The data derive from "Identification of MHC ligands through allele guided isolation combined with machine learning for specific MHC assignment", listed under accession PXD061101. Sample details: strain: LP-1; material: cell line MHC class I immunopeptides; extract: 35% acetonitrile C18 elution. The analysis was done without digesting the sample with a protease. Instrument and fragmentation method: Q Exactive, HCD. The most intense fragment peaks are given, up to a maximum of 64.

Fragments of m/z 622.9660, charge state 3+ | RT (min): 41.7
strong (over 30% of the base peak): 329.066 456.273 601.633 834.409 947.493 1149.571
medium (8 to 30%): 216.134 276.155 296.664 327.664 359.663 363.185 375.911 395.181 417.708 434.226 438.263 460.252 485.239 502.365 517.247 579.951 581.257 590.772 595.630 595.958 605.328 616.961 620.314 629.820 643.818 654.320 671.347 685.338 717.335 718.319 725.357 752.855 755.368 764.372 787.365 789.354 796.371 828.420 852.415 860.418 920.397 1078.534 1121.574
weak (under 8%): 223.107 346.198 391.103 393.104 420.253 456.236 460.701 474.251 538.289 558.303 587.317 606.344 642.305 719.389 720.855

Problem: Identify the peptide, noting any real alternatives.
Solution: YSNRVVDLMAHM[Oxidation]ASKE [secure, 99%]

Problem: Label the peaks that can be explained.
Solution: 601.633 precursor-CH4SO+++; 834.409 b7; 1149.571 b10; 947.493 b8; 1078.534 b9; 796.371 b14++; 718.319 y6; 789.354 y7; 752.855 b13++; 643.818 b11++; 717.335 b12++; 517.247 y9++; 359.663 y6++; 417.708 b7++; 787.365 b14-H2O++; 581.257 y5; 654.320 y6-CH4SO; 276.155 y2; 616.961 precursor-H2O+++; 216.134 internal SK; 725.357 y7-CH4SO; 1121.574 a10; 395.181 y7++; 363.185 y3; 860.418 b15++; 920.397 y8; 327.664 y6-CH4SO++; 852.415 y15++; 434.226 y4; 620.314 b5; 474.251 b8++; 719.389 b6; 223.107 a2; 460.701 y8++

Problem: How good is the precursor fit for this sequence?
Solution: Theoretical m/z 622.9661; mass error -0.1 ppm.

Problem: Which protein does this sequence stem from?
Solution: Glyceraldehyde-3-phosphate dehydrogenase (GAPDH, P04406), residues 320 to 335.